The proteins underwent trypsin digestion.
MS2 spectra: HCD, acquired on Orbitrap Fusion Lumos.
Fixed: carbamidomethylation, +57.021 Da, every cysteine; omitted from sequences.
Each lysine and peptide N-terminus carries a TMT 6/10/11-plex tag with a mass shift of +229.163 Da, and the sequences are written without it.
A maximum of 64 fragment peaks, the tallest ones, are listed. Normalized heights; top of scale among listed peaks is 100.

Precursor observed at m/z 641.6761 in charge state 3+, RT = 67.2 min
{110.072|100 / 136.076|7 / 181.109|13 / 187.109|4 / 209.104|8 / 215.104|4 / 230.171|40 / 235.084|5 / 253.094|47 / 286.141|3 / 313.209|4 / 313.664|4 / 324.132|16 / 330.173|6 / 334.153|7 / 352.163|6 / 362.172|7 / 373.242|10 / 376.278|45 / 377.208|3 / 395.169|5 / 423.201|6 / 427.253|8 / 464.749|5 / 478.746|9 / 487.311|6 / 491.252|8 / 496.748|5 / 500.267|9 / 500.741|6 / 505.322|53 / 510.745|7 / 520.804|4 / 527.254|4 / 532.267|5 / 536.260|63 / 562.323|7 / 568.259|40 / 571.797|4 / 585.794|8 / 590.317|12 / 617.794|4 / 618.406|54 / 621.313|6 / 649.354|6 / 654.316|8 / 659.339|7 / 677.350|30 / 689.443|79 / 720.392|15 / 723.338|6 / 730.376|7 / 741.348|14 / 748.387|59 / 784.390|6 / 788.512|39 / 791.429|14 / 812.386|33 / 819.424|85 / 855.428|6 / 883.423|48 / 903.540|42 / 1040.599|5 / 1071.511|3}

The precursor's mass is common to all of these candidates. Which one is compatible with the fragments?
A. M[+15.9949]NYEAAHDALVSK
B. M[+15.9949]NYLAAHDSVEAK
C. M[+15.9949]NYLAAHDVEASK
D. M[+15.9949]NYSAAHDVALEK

D. Ion matches (b and y): 4 for A, 4 for B, 4 for C and 17 for D.

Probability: 99%
Fragment matches: 110.072 [imm H]; 136.076 [imm Y]; 181.109 [int(AH-CO)]; 187.109 [int(DV-CO)]; 209.104 [int(AH)]; 215.104 [int(DV)]; 230.171 [whole tag]; 253.094 [int(HD)]; 286.141 [int(DVA)]; 324.132 [int(AHD)]; 352.163 [int(HDV)]; 376.278 [y1]; 377.208 [b1]; 395.169 [int(AAHD)]; 423.201 [int(AHDV)]; 427.253 [b2-CH4SO]; 487.311 [y2-H2O]; 491.252 [b2]; 505.322 [y2]; 510.745 [b7++]; 520.804 [y7++]; 568.259 [b8++]; 590.317 [b3-CH4SO]; 617.794 [b9++]; 618.406 [y3]; 654.316 [b3]; 677.350 [b4-CH4SO]; 689.443 [y4]; 723.338 [b4-H2O]; 741.348 [b4]; 748.387 [b5-CH4SO]; 784.390 [a5]; 788.512 [y5]; 812.386 [b5]; 819.424 [b6-CH4SO]; 855.428 [a6]; 883.423 [b6]; 903.540 [y6]; 1040.599 [y7]; 1071.511 [b8-CH4SO]